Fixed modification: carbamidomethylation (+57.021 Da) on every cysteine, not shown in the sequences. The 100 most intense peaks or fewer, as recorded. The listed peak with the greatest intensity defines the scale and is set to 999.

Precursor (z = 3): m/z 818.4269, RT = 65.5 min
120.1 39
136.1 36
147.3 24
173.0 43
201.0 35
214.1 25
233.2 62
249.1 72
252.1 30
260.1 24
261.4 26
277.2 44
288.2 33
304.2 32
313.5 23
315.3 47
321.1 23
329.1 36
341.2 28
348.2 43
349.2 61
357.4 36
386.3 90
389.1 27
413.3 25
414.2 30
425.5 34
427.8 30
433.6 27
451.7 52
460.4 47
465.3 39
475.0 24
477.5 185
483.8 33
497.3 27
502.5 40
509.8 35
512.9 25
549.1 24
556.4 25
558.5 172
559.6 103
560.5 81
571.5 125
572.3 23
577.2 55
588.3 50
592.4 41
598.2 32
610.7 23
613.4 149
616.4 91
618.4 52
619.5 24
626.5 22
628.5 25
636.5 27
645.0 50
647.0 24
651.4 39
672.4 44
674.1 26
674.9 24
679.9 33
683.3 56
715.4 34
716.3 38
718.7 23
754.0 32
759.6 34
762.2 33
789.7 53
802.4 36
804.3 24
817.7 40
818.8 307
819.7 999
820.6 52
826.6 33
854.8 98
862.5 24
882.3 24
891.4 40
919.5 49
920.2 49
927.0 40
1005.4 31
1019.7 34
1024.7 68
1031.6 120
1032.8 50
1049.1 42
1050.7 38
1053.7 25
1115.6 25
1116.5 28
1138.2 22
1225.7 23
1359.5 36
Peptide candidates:
1. IRTPCLIVAAGADPVCSTPAVER (0.99)
Mods: only the fixed ones | Chemical formula: C104H177N31O33S2
Ion assignments: y2 at 304.2, b8^2 at 477.5, b9^2 at 512.9, y10^2 at 558.5, y5 at 571.5, y5 iso1 at 572.3, b11^2 at 577.2, b5 at 628.5, y12^2 at 651.4, y6 at 672.4, y13^2 at 679.9, y14^2 at 715.4, b14^2 at 718.7, b7 at 854.8, y8 at 919.5, b9 at 1024.7, y10 at 1115.6

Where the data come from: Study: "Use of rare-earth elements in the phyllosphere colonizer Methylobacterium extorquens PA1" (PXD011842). The specimen is from Methylorubrum extorquens PA1. Sample conditions: strain: PA1; material: bacterial cells. Enzyme used for proteolysis: trypsin. The spectra come from Orbitrap Fusion, and fragmentation was by HCD. Low-resolution MS/MS; allow 0.5 m/z on fragment masses.